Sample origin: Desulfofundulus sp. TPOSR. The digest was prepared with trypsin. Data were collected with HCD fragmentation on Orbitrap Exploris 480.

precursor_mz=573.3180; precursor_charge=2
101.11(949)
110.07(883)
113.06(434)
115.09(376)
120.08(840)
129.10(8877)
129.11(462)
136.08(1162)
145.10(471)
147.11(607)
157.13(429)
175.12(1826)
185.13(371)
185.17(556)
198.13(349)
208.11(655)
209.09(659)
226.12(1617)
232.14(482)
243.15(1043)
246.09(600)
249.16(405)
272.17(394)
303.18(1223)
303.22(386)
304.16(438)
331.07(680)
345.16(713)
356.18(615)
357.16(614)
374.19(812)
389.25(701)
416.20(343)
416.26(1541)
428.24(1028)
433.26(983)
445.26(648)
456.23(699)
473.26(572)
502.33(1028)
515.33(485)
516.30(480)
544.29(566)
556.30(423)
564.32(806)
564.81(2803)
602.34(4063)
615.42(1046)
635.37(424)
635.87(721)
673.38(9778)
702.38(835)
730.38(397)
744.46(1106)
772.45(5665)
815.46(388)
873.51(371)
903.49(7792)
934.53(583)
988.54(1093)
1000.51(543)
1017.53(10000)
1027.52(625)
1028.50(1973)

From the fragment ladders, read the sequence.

From precursor m/z 573.3180 and charge 2+, the neutral mass comes to 1144.621 Da.

y ladder as read from the C-terminus, with water plus a proton (19.018) as the base:
y1 175.12: +156.10 = R
y2 232.14: +57.02 = G
y3 303.18: +71.04 = A
y4 416.26: +113.08 = L/I
y5 602.34: +186.08 = W
y6 673.38: +71.04 = A
y7 772.45: +99.07 = V
y8 903.49: +131.04 = M
y9 1017.53: +114.04 = N
Spacing between the final y ion and MH+: 128.10 = K

From the N-terminus, the b series, with one proton (1.007) as its origin:
b2 243.15: +242.14 = a gap that may be E + L/I, or K + N (this step gives no order)
b3 374.19: +131.04 = M
b4 473.26: +99.07 = V
b5 544.29: +71.03 = A
b6 730.38: +186.09 = W

Match: KNMVAWLAGR, calculated mass 1144.618 Da. Telling L from I takes more than these masses.

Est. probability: 0.99
Fragment matches: y1 175.12, y2 232.14, y3 303.18, y4 416.26, y5 602.34, y6 673.38, y7 772.45, y8 903.49, y9 1017.53, b2 243.15, b3 374.19, b4 473.26, b5 544.29, b6 730.38, y9-17 1000.51, b2-17 226.12, b3-18 356.18, b3-17 357.16, b4-17 456.23, a1 101.11, a4 445.26, a5 516.30, a6 702.38, precursor-17^2+ 564.81, int LA-28 157.13, int LA 185.13, int NM 246.09, int NMV 345.16, int NMVA 416.20, immonium R 129.11